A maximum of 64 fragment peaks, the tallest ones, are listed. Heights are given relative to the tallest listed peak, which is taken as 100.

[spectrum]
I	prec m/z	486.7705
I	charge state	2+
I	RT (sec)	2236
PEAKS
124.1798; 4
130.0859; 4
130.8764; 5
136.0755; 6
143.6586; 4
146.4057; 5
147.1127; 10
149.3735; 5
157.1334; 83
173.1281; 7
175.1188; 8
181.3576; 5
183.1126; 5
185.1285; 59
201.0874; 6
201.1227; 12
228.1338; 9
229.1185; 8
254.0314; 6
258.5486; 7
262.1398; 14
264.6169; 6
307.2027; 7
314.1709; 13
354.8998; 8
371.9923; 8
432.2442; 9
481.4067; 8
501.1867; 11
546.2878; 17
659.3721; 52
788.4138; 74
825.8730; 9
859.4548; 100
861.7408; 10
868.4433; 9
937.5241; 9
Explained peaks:
mz,ion
147.11,y1+ +K
262.14,y2+ +D
432.24,y4+ +GL
546.29,y5+ +N
659.37,y6+ +L
788.41,y7+ +E
859.45,y8+ +A
185.13,b2+ +IA
314.17,b3+ +E
130.09,y1-NH3+
157.13,a2+
201.09,int(AE)
201.12,int(LD-CO)
228.13,int(LN)
229.12,int(LD)
Putative peptide: IAELNGLDK, firm, 99%
Monoisotopic mass: 971.5288 Da
Explained intensity: 76%
Organism: Candidatus Thiodictyon

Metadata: Organism: Candidatus Thiodictyon syntrophicum str. Cad16. Digestion of the proteins employed trypsin. The measurements used Q Exactive as the mass spectrometer and HCD for fragmentation.